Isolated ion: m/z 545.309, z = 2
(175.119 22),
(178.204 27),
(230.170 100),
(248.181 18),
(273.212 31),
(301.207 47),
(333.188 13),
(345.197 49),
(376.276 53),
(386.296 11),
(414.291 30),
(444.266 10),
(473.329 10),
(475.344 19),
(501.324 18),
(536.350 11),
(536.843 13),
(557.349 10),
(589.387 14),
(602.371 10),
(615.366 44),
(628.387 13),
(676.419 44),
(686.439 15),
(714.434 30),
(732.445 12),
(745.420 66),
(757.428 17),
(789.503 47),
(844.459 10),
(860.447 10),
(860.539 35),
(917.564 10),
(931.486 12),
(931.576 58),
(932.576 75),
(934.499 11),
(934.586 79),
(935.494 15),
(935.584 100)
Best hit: [TMT6plex]-N[Deamidated]VLAESAR
Conf.: secure
Modified residues: a TMT 6/10/11-plex tag on the N-terminus and deamidation on N1 | Monoisotopic mass: 1088.6029 Da | Bonds covered: 7 of 7 | Observed mass: 1088.603 Da | Order taken from the database: none
Annotated peaks:
mz,ion
175.119,y1+
230.170,whole tag
333.188,y3+
345.197,b1+
444.266,b2+
557.349,b3+
628.387,b4+
745.420,y7+
757.428,b5+
844.459,b6+

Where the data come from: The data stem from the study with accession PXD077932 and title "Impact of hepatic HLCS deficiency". The material is from Mus musculus. Sample details: run type: fraction series; material: liver; genotype: Hlcs floxed; time: 24 h fasted; tmt mix: eGFP-injected control and iCre-injected Hlcs liver knockout; fraction: 9. The protease here was trypsin. MS/MS on Orbitrap Fusion Lumos, fragmentation by HCD.